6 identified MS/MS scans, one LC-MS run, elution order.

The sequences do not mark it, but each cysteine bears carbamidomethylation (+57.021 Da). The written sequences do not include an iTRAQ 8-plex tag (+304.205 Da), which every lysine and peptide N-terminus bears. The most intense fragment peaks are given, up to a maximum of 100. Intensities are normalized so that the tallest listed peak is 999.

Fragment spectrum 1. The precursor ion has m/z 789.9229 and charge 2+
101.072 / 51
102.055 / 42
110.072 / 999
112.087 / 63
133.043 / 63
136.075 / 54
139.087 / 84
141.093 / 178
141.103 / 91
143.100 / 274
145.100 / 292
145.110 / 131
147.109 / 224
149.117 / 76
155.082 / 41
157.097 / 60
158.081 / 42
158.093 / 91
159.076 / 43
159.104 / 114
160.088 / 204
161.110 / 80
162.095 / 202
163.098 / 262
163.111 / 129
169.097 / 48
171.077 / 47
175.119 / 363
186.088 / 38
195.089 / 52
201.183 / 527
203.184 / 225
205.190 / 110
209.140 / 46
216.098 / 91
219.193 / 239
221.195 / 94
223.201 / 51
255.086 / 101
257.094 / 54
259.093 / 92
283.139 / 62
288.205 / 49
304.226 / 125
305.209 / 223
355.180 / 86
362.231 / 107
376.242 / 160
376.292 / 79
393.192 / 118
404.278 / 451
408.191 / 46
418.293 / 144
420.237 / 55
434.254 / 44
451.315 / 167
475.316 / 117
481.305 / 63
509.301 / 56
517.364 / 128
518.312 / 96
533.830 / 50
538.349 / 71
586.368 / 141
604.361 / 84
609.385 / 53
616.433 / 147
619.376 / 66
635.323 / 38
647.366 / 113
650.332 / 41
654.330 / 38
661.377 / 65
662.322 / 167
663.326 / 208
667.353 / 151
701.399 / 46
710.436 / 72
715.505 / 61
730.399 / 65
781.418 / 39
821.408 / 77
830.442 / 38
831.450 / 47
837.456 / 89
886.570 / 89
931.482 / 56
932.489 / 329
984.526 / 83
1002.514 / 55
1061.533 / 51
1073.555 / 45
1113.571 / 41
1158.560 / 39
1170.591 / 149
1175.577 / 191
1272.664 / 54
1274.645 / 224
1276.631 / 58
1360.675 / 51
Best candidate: VNEPSILEMSR
Confidence in the match: confident, 99%
Alternatives: none close
Source protein: Apolipoprotein L1 (APOL1, O14791) | Species: Homo sapiens
Interpreted peaks:
- y1, 175.119
- y3, 393.192
- y5, 635.323
- y8, 932.489
- y9, 1061.533
- y10, 1175.577
- b1, 404.278
- b3, 647.366
- b5, 831.450
- y1-NH3, 158.093
- y6-H2O, 730.399
- y10-NH3, 1158.560
- a1, 376.292
- a3, 619.376
- parent-NH3++, 781.418
- E immonium, 102.055
- R-NH3 immonium, 112.087

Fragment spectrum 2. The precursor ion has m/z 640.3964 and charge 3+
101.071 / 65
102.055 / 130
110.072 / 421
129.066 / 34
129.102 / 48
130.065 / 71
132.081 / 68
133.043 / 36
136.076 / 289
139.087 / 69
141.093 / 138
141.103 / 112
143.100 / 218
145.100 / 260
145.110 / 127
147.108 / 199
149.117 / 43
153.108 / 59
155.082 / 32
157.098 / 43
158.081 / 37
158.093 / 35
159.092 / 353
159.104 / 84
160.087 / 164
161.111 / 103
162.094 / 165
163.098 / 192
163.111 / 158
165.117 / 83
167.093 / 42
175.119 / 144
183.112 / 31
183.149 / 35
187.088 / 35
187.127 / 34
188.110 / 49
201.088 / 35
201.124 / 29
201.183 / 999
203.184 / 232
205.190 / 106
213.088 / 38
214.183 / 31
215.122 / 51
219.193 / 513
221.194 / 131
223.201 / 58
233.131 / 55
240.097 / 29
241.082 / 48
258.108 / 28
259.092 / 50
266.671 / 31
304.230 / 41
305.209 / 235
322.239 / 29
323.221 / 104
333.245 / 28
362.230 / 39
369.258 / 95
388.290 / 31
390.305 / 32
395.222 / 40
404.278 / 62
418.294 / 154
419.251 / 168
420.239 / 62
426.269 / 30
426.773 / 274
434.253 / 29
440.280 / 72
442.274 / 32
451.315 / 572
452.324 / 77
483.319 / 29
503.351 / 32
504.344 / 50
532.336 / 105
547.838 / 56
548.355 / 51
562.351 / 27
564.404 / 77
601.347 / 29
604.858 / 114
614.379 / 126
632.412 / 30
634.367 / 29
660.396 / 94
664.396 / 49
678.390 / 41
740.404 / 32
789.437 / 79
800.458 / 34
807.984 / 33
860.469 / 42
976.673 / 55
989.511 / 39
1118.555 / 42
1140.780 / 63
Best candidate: DKIQDFLK
Confidence in the match: fairly confident, 90%
Alternatives: none close
Source protein: DNA primase large subunit (PRIM2, P49643) | Species: Homo sapiens
Interpreted peaks:
- y1, 451.315
- y2, 564.404
- b1, 420.239
- b2++, 426.773
- b3++, 483.319
- b5++, 604.858
- b6++, 678.390
- Q immonium, 101.071
Another precursor seems to contribute: NLQEAEEWYK (3+), giving b2 532.336, y2 614.379, b3 660.396, b4 789.437, y3 800.458, b7 1118.555

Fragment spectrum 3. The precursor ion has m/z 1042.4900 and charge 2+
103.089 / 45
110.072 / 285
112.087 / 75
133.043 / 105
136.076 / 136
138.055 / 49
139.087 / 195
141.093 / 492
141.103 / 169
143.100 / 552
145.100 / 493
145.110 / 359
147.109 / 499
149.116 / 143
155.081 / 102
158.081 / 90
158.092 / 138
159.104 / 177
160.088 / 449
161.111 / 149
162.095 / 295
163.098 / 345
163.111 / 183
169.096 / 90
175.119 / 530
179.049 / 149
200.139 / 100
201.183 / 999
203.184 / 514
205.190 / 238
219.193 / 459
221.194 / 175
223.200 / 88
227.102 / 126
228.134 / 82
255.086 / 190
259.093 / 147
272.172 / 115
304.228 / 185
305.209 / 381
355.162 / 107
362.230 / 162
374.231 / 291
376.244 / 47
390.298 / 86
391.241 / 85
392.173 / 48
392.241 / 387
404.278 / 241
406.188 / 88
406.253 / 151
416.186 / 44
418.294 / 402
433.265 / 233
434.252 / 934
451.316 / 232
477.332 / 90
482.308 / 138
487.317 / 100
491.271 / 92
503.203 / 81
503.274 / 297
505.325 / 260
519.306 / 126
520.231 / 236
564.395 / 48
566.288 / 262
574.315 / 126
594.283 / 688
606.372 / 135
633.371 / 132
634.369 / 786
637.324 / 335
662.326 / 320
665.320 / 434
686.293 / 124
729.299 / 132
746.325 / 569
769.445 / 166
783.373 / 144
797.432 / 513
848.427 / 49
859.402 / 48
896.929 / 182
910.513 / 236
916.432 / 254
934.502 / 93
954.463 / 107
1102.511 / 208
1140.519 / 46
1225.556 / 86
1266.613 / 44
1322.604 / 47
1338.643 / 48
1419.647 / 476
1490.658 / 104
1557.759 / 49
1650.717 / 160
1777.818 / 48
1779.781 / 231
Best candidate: ECAPGYWGLPEQGCR
Confidence in the match: fairly confident, 90%
Alternatives: none close
Source protein: Laminin subunit alpha-5 (LAMA5, O15230) | Species: Homo sapiens
Interpreted peaks:
- y1, 175.119
- y3, 392.173
- y4, 520.231
- y6, 746.325
- y7, 859.402
- y8, 916.432
- y9, 1102.511
- y11, 1322.604
- y12, 1419.647
- y13, 1490.658
- y14, 1650.717
- b1, 434.252
- b2, 594.283
- b3, 665.320
- b8, 1225.556
- b9, 1338.643
- y1-NH3, 158.092
- y4-NH3, 503.203
- y6-NH3, 729.299
- a1, 406.253
- a2, 566.288
- a3, 637.324
- internal PEQ, 355.162
- R-NH3 immonium, 112.087
- C(cam) immonium, 133.043
- Y immonium, 136.076

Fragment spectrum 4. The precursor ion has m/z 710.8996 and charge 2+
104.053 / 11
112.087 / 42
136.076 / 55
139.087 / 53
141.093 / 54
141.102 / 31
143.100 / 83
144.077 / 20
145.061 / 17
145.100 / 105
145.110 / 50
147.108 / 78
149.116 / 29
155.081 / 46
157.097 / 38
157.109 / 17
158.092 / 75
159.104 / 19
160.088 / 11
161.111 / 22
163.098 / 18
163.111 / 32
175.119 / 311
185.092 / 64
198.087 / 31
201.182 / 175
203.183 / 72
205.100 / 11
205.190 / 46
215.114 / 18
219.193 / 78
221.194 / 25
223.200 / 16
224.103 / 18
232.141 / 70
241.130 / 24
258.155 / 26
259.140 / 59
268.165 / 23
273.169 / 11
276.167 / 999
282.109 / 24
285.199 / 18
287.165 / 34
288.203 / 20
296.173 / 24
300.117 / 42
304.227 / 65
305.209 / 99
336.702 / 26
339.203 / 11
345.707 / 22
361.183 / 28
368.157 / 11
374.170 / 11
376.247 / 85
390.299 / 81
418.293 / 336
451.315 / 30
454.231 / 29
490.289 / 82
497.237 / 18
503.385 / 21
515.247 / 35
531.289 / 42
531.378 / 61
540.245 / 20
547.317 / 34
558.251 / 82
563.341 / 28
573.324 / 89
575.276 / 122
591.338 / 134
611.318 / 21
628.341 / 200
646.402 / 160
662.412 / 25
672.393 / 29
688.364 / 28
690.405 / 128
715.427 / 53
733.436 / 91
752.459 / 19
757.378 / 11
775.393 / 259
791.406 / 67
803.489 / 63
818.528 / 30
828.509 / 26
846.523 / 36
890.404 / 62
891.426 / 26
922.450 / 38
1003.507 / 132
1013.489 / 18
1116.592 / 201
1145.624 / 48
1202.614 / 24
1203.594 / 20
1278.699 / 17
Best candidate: LLDSLPSDTR
Confidence in the match: confident, 99%
Alternatives: none close
Source protein: Plasma protease C1 inhibitor (SERPING1, P05155) | Species: Homo sapiens
Interpreted peaks:
- y1, 175.119
- y2, 276.167
- y5, 575.276
- y6, 688.364
- y7, 775.393
- y8, 890.404
- y9, 1003.507
- b1, 418.293
- b2, 531.378
- b3, 646.402
- b4, 733.436
- b5, 846.523
- b8, 1145.624
- y1-H2O, 157.109
- y1-NH3, 158.092
- y2-H2O, 258.155
- y2-NH3, 259.140
- y3-NH3, 374.170
- y5-NH3, 558.251
- y7-H2O, 757.378
- b4-H2O, 715.427
- b5-H2O, 828.509
- a1, 390.299
- a2, 503.385
- a5, 818.528
- internal PS-CO, 157.097
- internal PS, 185.092
- internal PSD-H2O, 282.109
- internal PSD, 300.117
- R-NH3 immonium, 112.087
- whole tag, 305.209

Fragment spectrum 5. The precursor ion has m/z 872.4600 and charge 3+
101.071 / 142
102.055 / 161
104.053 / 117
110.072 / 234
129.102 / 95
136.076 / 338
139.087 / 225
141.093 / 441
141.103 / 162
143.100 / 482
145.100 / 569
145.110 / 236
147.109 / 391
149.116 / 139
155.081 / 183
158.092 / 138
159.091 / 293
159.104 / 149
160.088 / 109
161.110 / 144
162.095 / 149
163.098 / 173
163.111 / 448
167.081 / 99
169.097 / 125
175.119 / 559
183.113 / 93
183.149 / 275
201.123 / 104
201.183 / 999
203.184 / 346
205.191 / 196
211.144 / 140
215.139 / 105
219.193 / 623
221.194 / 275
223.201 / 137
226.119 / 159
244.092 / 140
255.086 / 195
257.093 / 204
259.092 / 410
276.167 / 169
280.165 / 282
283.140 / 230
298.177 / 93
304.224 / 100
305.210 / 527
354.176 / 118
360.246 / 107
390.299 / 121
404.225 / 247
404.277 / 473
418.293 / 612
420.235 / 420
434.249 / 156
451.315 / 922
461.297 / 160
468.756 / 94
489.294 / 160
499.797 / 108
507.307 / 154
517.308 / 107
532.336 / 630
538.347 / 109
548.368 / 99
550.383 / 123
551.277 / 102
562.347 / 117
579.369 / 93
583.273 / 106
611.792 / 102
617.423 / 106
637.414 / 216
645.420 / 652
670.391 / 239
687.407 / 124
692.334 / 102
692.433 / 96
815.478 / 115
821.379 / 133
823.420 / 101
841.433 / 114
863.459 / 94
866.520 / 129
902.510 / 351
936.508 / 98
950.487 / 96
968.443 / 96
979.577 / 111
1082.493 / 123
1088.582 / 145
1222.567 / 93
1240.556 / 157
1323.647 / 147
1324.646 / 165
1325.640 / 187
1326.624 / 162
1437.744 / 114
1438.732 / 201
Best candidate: EEEEFNTGPLSVLTQSVK
Confidence in the match: fairly confident, 90%
Alternatives: none close
Source protein: Small nuclear ribonucleoprotein Sm D2 (SNRPD2, P62316) | Species: Homo sapiens
Interpreted peaks:
- y1, 451.315
- y2, 550.383
- y3, 637.414
- y5, 866.520
- b1, 434.249
- b3, 692.334
- b4, 821.379
- b5, 968.443
- b6, 1082.493
- b8, 1240.556
- y13-H2O++, 815.478
- Q immonium, 101.071
- E immonium, 102.055
- whole tag, 305.210

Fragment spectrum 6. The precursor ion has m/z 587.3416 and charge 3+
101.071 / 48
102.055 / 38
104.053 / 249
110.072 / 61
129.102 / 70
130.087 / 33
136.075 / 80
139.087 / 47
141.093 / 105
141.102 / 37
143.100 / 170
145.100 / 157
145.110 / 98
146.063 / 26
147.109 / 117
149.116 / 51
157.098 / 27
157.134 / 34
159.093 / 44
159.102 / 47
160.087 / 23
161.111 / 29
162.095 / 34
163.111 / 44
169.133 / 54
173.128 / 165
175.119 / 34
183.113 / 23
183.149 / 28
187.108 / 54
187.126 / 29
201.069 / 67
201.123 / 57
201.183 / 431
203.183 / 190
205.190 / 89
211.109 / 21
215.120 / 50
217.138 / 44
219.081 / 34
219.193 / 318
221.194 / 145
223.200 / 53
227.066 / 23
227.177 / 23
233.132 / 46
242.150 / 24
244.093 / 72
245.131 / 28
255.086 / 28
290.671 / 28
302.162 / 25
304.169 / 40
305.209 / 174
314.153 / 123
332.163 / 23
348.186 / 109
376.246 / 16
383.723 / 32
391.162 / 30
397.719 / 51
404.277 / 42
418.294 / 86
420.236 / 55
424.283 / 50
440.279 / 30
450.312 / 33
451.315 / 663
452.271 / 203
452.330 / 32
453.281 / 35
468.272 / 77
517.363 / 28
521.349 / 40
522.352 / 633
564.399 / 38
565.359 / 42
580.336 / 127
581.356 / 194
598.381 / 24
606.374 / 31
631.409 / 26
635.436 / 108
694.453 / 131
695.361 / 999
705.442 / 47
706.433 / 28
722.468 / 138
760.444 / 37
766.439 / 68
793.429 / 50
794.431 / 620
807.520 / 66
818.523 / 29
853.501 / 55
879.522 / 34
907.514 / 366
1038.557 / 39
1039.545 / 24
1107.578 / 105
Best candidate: FQDVLMSLAK
Confidence in the match: confident, 99%
Alternatives: none close
Source protein: Talin-2 (TLN2, Q9Y4G6) | Species: Homo sapiens
Interpreted peaks:
- y1, 451.315
- y2, 522.352
- y3, 635.436
- y4, 722.468
- y5, 853.501
- b2, 580.336
- b3, 695.361
- b4, 794.431
- b5, 907.514
- b6, 1038.557
- y4-NH3, 705.442
- b7-H2O, 1107.578
- a1, 424.283
- a4, 766.439
- a5, 879.522
- internal SL-CO, 173.128
- internal SL-H2O, 183.113
- internal MS-H2O, 201.069
- internal SL, 201.123
- internal LM-CO, 217.138
- internal MS, 219.081
- internal QD, 244.093
- internal LM, 245.131
- internal LMS-H2O, 314.153
- internal LMS, 332.163
- Q immonium, 101.071
- M immonium, 104.053
- whole tag, 305.209

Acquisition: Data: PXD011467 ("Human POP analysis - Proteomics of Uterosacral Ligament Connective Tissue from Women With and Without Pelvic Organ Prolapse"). The biological source of the sample is Homo sapiens. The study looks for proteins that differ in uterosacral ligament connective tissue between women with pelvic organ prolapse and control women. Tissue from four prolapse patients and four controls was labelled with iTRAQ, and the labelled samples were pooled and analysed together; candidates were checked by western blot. Sample conditions: material: uterosacral ligament connective tissue. Peptides were produced with trypsin as the protease. Instrument | Q Exactive.